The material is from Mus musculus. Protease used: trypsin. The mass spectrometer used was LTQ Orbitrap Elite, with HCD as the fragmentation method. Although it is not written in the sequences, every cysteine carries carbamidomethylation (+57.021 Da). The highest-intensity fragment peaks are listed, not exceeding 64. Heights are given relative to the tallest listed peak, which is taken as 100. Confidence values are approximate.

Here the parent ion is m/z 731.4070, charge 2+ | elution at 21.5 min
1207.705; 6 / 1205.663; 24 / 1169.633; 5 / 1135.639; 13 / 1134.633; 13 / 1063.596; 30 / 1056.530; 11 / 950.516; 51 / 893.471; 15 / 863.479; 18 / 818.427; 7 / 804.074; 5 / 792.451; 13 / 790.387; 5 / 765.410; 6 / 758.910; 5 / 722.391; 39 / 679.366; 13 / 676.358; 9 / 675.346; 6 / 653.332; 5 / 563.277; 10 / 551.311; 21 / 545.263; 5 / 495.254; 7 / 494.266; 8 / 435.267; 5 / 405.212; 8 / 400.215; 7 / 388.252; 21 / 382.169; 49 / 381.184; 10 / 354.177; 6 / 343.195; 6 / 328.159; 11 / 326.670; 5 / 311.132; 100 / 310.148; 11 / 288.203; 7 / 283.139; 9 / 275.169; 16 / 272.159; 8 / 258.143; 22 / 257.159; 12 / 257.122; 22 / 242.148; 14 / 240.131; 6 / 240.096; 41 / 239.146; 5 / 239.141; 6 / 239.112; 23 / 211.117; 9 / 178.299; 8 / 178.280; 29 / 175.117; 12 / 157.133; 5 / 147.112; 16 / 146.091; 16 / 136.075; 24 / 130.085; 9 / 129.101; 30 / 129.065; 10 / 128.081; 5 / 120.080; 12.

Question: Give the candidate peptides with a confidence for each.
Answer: QQAALSALQYIQK (confident, 99%)

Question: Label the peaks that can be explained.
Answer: 147.112 is y1; 275.169 is y2; 388.252 is y3; 551.311 is y4; 679.366 is y5; 792.451 is y6; 863.479 is y7; 950.516 is y8; 1063.596 is y9; 1134.633 is y10; 1205.663 is y11; 257.122 is b2; 328.159 is b3; 129.101 is y1-H2O; 130.085 is y1-NH3; 257.159 is y2-H2O; 258.143 is y2-NH3; 239.112 is b2-H2O; 240.096 is b2-NH3; 310.148 is b3-H2O; 311.132 is b3-NH3; 381.184 is b4-H2O; 382.169 is b4-NH3; 494.266 is b5-H2O; 495.254 is b5-NH3; 653.332 is b7-NH3; 765.410 is b8-H2O; 893.471 is b9-H2O; 1056.530 is b10-H2O; 1169.633 is b11-H2O; 722.391 is p-H2O^2+; 242.148 is internal LQ; 272.159 is internal ALS; 343.195 is internal AALS; 400.215 is internal SALQ; 136.075 is immonium Y; 1135.639 is y10 isotope

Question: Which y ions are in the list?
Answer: y1, y2, y3, y4, y5, y6, y7, y8, y9, y10 and y11.